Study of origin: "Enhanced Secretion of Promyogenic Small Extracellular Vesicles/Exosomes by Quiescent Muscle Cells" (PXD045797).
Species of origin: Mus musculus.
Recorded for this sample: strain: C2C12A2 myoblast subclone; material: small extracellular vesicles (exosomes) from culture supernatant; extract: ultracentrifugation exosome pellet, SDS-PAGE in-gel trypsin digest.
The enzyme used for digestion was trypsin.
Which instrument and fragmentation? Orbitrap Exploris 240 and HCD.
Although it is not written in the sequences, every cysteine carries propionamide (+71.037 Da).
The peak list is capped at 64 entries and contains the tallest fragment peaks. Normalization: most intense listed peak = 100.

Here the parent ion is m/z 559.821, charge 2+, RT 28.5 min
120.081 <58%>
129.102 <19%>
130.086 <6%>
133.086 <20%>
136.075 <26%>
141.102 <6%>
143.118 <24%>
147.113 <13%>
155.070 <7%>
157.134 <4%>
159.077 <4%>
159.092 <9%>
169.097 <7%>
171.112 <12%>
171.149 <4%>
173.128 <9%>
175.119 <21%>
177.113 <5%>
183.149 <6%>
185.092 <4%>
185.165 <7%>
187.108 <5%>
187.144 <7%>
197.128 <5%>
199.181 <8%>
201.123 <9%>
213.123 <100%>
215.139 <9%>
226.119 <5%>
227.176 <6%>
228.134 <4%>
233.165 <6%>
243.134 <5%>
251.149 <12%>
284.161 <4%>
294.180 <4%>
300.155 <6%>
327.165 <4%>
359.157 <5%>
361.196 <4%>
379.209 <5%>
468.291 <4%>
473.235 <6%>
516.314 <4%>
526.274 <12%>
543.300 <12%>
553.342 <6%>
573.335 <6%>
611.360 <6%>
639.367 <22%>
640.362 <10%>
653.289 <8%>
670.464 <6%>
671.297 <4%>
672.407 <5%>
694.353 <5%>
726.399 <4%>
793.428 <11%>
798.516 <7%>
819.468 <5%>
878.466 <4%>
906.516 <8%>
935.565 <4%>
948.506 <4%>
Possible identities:
* HLQFIPVAPP | 99%
Modifications: none | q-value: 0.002 | Protein's organism: Mus musculus | Residues whose order the peaks leave open: H1-L2, P6-V7
Ions assigned:
120.081 <58%> Imm-F
129.102 <19%> ?
130.086 <6%> ?
133.086 <20%> ?
136.075 <26%> ?
141.102 <6%> ?
143.118 <24%> ?
147.113 <13%> ?
155.070 <7%> ?
157.134 <4%> ?
159.077 <4%> ?
159.092 <9%> ?
169.097 <7%> ?
171.112 <12%> ?
171.149 <4%> ?
173.128 <9%> ?
175.119 <21%> ?
177.113 <5%> ?
183.149 <6%> ?
185.092 <4%> ?
185.165 <7%> ?
187.108 <5%> ?
187.144 <7%> ?
197.128 <5%> ?
199.181 <8%> ?
201.123 <9%> ?
213.123 <100%> y2
215.139 <9%> ?
226.119 <5%> ?
227.176 <6%> ?
228.134 <4%> ?
233.165 <6%> ?
243.134 <5%> ?
251.149 <12%> b2
284.161 <4%> y3
294.180 <4%> ?
300.155 <6%> ?
327.165 <4%> ?
359.157 <5%> ?
361.196 <4%> b3-18
379.209 <5%> b3
468.291 <4%> ?
473.235 <6%> ?
516.314 <4%> ?
526.274 <12%> b4
543.300 <12%> ?
553.342 <6%> ?
573.335 <6%> ?
611.360 <6%> ?
639.367 <22%> b5
640.362 <10%> ?
653.289 <8%> ?
670.464 <6%> ?
671.297 <4%> ?
672.407 <5%> ?
694.353 <5%> ?
726.399 <4%> ?
793.428 <11%> ?
798.516 <7%> ?
819.468 <5%> ?
878.466 <4%> ?
906.516 <8%> b8
935.565 <4%> ?
948.506 <4%> ?